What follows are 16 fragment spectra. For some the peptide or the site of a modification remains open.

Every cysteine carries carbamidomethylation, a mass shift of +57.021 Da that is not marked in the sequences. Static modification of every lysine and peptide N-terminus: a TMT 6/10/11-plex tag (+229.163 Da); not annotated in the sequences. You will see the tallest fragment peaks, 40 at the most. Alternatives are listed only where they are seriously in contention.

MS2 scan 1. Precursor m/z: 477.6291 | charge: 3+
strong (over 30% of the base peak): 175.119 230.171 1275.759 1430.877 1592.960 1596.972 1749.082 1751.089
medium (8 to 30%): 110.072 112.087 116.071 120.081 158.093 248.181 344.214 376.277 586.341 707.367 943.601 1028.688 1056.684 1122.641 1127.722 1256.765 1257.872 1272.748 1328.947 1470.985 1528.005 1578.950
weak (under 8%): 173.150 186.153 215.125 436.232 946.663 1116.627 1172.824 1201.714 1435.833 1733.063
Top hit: NLEKLAER - very likely, 90%
Explained intensity: 42% | Bond coverage: 6 of 7 | Order not shown by the fragments: L2-E3
Identified fragments: {"112.087": "R-NH3 immonium", "158.093": "y1-NH3", "175.119": "y1", "230.171": "cleaved tag", "344.214": "b1", "586.341": "b3", "943.601": "b4", "1028.688": "a5", "1056.684": "b5", "1127.722": "b6", "1256.765": "b7", "1430.877": "parent"}

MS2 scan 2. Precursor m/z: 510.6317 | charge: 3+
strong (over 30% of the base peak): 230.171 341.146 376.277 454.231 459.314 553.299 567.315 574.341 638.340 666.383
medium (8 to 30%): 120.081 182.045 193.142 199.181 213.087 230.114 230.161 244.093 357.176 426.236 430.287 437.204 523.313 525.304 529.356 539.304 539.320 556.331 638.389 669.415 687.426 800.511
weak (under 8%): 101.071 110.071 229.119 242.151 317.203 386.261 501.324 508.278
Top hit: unknown

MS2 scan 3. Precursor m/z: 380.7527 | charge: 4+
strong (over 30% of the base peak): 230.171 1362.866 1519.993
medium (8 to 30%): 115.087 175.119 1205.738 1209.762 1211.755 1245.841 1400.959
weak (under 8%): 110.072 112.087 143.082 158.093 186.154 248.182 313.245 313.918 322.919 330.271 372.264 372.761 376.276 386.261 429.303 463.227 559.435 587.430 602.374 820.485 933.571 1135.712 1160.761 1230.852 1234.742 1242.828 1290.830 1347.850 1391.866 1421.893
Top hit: KLKGGSSR - very likely, 90%
Explained intensity: 37% | Bond coverage: 4 of 7 | Order not shown by the fragments: G4-S7
Identified fragments: {"112.087": "R-NH3 immonium", "158.093": "y1-NH3", "175.119": "y1", "230.171": "cleaved tag", "463.227": "y5", "559.435": "a1", "587.430": "b1", "820.485": "y6", "933.571": "y7", "1519.993": "parent"}

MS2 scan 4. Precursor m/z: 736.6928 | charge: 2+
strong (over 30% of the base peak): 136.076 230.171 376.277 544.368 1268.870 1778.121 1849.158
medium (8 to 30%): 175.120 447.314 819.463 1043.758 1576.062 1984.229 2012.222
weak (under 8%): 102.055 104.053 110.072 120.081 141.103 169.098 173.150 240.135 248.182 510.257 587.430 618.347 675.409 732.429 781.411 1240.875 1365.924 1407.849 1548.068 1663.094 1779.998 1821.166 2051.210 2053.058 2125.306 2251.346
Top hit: no confident match

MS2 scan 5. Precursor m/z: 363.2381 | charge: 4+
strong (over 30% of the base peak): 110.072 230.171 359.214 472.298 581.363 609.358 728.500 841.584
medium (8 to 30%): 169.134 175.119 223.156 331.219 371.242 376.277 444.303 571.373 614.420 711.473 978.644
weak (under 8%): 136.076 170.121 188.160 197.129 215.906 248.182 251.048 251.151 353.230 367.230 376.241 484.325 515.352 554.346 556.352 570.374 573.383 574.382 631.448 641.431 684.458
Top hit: EIHIPVRK - very likely, 95%
Explained intensity: 87% | Bond coverage: 6 of 7 | Protein: Glycerol kinase 5 (GK5, Q6ZS86) | Order not shown by the fragments: V6-R7
Identified fragments: {"110.072": "H immonium", "169.134": "int. PV-CO", "197.129": "int. PV", "223.156": "int. IH-CO", "230.171": "cleaved tag", "251.151": "int. IH", "331.219": "a1", "353.230": "int. PVR", "359.214": "b1", "376.277": "y1", "444.303": "a2", "472.298": "b2", "515.352": "y2-NH3", "581.363": "a3", "609.358": "b3", "614.420": "y3-NH3", "631.448": "y3", "711.473": "y4-NH3", "728.500": "y4", "841.584": "y5", "978.644": "y6"}

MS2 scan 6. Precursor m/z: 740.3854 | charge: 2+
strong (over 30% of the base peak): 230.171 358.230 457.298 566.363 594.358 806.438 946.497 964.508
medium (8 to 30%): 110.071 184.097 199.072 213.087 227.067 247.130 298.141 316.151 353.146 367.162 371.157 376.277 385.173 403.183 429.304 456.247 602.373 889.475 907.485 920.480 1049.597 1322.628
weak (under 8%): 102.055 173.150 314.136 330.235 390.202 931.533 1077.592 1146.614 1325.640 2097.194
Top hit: unidentified

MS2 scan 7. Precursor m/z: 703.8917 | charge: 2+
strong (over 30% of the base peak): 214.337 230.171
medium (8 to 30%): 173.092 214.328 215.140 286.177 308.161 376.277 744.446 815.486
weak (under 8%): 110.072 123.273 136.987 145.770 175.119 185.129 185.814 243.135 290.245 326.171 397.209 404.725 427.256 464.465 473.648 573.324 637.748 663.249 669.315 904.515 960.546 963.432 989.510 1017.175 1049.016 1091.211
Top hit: unknown

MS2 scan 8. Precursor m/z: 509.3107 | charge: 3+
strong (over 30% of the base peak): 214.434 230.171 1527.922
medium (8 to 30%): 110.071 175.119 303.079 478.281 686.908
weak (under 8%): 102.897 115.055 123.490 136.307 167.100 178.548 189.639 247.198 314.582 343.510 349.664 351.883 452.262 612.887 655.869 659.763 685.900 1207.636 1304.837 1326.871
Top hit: unknown

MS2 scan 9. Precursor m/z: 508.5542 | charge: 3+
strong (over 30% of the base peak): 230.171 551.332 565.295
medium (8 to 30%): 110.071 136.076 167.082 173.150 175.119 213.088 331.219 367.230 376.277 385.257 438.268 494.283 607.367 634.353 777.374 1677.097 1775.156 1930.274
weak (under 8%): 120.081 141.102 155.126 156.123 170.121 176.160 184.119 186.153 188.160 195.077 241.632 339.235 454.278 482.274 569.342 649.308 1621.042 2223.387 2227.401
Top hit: no confident match

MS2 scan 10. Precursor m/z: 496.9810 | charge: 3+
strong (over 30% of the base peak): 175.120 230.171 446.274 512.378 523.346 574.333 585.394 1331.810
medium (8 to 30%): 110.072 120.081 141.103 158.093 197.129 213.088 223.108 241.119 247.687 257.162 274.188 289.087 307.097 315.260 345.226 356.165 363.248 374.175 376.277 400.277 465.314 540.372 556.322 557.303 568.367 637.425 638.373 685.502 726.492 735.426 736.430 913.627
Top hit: VKLNLGGSSR - toss-up, 50%
Identified fragments: {"158.093": "y1-NH3", "175.120": "y1", "223.108": "y5-H2O²⁺", "230.171": "cleaved tag", "913.627": "b4"}

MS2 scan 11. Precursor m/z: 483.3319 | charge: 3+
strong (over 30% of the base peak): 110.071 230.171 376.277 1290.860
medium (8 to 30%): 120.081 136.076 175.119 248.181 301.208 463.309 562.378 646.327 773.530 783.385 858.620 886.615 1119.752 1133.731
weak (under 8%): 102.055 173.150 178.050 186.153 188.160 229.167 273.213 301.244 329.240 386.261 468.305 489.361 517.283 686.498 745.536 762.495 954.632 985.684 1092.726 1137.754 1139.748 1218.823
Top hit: unknown

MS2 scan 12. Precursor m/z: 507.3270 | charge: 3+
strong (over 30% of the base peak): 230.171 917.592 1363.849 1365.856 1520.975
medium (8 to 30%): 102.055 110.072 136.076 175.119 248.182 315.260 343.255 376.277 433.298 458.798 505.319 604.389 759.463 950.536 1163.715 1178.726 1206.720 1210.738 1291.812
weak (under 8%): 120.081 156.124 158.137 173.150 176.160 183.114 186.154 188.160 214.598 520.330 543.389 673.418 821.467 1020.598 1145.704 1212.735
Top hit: IKTDVEK - likely, 70%
Identified fragments: {"102.055": "E immonium", "230.171": "cleaved tag", "315.260": "a1", "343.255": "b1", "376.277": "y1", "458.798": "b4²⁺", "505.319": "y2", "604.389": "y3"}

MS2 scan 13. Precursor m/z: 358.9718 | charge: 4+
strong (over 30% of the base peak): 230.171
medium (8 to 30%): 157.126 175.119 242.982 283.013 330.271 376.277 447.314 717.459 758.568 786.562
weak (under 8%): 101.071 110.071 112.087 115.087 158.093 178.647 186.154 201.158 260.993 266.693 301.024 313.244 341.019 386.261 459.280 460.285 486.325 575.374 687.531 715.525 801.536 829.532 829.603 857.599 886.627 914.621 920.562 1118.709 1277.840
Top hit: no reliable match

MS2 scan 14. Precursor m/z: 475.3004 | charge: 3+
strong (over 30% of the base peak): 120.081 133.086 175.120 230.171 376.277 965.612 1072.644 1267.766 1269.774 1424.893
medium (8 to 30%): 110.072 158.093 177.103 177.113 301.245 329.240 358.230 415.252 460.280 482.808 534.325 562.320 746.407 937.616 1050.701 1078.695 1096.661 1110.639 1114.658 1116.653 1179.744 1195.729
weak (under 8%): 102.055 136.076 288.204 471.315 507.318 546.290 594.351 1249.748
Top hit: VMFKITAR - likely, 70%
Identified fragments: {"120.081": "F immonium", "158.093": "y1-NH3", "175.120": "y1", "230.171": "cleaved tag", "301.245": "a1", "329.240": "b1", "460.280": "b2", "482.808": "b4²⁺"}

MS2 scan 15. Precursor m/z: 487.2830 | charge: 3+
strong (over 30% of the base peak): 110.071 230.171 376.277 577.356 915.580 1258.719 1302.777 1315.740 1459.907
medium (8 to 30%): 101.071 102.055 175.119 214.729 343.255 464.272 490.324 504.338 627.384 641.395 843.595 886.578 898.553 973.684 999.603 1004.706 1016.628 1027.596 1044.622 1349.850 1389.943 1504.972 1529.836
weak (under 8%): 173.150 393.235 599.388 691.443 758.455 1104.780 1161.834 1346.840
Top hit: LFHAEQEK - long shot, 30%
Identified fragments: {"101.071": "Q immonium", "102.055": "E immonium", "110.071": "H immonium", "230.171": "cleaved tag", "343.255": "b1", "376.277": "y1", "490.324": "b2", "599.388": "a3", "627.384": "b3"}

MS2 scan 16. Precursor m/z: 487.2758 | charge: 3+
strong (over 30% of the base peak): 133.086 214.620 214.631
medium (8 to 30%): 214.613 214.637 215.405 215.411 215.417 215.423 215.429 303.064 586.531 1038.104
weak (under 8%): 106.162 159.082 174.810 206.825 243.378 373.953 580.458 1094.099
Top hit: RWPDTFPRR - toss-up, 45%
Identified fragments: {"214.637": "y3²⁺"}

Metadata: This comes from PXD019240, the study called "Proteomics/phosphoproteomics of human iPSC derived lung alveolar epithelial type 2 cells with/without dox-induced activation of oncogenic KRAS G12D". Species of origin: Homo sapiens. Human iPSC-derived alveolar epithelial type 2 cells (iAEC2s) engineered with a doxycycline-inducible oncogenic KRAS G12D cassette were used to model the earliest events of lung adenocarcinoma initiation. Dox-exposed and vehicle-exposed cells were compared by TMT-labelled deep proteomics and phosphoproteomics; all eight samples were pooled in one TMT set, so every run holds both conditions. Tryptic digestion, TMT 10-plex labelling of eight samples, pooling, basic reversed-phase HPLC into 12 fractions; each fraction analysed directly for proteome and after phosphopeptide enrichment; HCD on Q Exactive HF-X; MaxQuant/Andromeda peak lists. The digestion used trypsin. The experiment used Q Exactive HF-X as its mass spectrometer. Processing: isotope clusters collapsed and converted to charge 1; other peaks left as measured.